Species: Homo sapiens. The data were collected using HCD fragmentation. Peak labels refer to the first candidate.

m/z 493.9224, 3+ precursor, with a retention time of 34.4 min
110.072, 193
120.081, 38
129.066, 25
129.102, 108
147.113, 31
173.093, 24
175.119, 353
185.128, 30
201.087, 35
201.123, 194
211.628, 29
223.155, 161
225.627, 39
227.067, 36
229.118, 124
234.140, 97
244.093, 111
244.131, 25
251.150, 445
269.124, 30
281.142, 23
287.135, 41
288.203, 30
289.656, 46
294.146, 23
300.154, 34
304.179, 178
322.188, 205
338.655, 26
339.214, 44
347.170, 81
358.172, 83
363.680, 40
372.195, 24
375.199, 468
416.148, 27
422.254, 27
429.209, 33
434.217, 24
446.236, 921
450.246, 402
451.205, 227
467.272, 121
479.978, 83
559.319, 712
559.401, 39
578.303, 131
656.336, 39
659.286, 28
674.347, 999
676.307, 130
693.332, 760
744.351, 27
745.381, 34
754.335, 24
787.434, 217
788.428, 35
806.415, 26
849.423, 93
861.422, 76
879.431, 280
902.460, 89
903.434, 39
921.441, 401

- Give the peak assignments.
  110.07  H immonium
173.09  int. AE-CO
175.12  y(1)
185.13  int. LA
201.09  int. AE
201.12  int. DL-CO
223.16  a(2)
225.63  b(4)^2
229.12  int. DL
244.09  int. QD
251.15  b(2)
281.14  b(5)-NH3^2
287.14  y(2)-NH3
289.66  b(5)^2
300.15  int. DLA
304.18  b(3)-H2O
322.19  b(3)
338.66  b(6)-NH3^2
347.17  b(6)^2
358.17  y(3)-NH3
375.20  y(3)
422.25  a(4)
429.21  y(4)-NH3
446.24  y(4)
450.25  b(4)
559.32  y(5)
578.30  b(5)
656.34  y(6)-H2O
674.35  y(6)
676.31  b(6)-NH3
693.33  b(6)
787.43  y(7)
806.42  b(7)
902.46  y(8)
903.43  b(8)-H2O
921.44  b(8)

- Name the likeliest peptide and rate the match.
  1. HLAQQDLDLAAER (confidence 99%)